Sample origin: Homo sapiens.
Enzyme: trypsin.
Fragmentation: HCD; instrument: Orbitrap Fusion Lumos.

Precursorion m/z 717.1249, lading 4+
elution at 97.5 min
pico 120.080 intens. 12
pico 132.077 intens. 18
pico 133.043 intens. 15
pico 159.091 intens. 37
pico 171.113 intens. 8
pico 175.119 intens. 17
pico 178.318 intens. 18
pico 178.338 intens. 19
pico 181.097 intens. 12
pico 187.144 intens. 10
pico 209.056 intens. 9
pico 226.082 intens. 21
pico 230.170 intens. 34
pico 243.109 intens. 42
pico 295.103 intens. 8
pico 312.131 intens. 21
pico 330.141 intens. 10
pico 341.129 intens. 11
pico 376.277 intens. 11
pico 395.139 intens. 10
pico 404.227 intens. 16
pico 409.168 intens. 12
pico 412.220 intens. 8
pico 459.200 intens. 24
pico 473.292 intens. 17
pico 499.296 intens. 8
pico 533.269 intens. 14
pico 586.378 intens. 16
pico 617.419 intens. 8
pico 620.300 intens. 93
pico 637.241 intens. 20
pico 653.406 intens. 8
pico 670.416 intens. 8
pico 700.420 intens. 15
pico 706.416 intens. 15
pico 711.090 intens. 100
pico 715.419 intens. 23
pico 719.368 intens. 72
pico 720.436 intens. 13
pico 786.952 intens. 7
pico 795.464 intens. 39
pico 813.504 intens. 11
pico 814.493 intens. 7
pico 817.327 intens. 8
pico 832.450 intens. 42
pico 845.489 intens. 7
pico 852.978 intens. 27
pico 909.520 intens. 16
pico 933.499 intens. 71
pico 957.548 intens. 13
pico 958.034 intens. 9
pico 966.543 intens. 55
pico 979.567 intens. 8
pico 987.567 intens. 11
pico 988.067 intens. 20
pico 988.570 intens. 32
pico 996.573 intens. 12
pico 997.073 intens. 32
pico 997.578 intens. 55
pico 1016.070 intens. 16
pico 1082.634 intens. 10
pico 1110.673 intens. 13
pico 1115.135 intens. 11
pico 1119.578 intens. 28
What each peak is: y1 (175.119), y3 (404.227), y4 (533.269), y5 (620.300), y6 (719.368), y7 (832.450), y8 (933.499), y9 (1119.578), y11++ (795.464), y12++ (852.978), y13++ (909.520), y14++ (966.543), y15++ (1016.070), y17++ (1115.135), b2 (243.109), b3 (330.141), b5 (637.241), y11-NH3++ (786.952), y14-NH3++ (958.034), b2-NH3 (226.082), b3-H2O (312.131), b4-H2O (459.200), b7-H2O (817.327), internal SFC(cam) (395.139), internal PTVN (412.220), internal DK(tmt) (473.292), internal LDK(tmt) (586.378), internal NLDK(tmt) (700.420), imm F (120.080), imm C(cam) (133.043), imm W (159.091), intact tag (230.170)
Best hit: NQSFC(cam)PTVNLDK(tmt)LWTLVSEQTR
Probability correct: 99%
Calculated mass: 2864.4694 Da
Intensity explained: 61%
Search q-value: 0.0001
Source protein: Large ribosomal subunit protein uL15 (RPL27A, P46776)
Organism: Homo sapiens
Order taken from the database: N1-Q2, F4-C5, P6-T7, K12-L13, Q20-T21